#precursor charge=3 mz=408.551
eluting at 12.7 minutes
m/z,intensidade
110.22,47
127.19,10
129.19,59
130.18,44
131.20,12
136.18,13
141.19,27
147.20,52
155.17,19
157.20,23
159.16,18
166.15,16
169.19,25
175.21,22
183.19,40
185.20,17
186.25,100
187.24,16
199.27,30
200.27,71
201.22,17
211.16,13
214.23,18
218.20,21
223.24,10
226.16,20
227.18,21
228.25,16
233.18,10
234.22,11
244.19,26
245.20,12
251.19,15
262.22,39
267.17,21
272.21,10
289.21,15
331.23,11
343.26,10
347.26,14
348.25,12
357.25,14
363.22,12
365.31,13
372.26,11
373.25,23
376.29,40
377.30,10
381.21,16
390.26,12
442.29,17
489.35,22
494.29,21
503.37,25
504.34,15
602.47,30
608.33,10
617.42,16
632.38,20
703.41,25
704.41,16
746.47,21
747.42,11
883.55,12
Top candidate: LNIHENLQDK
Probability: 0.99
Alternative assignments: none
PTMs: none
Molecular formula: C52H86N16O18
Explained intensity: 31%
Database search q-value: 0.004
From protein: Kinectin isoform X1 (LOC409414, A0A7M7L2R2)
Species: Apis mellifera
Neutral mass: 1222.631 Da
Annotated peaks: 110.22 -> Imm-H; 129.19 -> y(1)-H2O; 147.20 -> y(1); 200.27 -> a(2); 211.16 -> b(2)-NH3; 244.19 -> y(2)-H2O; 262.22 -> y(2); 372.26 -> y(3)-H2O; 390.26 -> y(3); 442.29 -> y(7)++; 503.37 -> y(4); 617.42 -> y(5); 746.47 -> y(6); 747.42 -> y(6) isotope; 883.55 -> y(7)

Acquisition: The sample originates from Apis mellifera. The study maps the cell surface proteome (surfaceome) of honey bee hemocytes to catalogue proteins that mediate immune cell interactions. Hemocytes were shaved with trypsin to release surface peptides, which were analysed by shotgun proteomics alongside transcriptomics. Hemolymph hemocytes pelleted, washed with EDTA-DPBS or EDTA-ABC, cell-surface shaving with trypsin 1 h at 37°C, supernatant further digested 16 h, Omix tip cleanup; nano LC (uPAC column) on Orbitrap Exploris 240, 60 min DDA shotgun. Conditions of this sample: material: hemocytes; extract: cell-surface tryptic shaving peptides. Enzymatic digestion was performed using trypsin. MS2 spectra: HCD, acquired on Orbitrap Exploris 240. Fragments were measured at unit resolution, so match them within 0.5 m/z.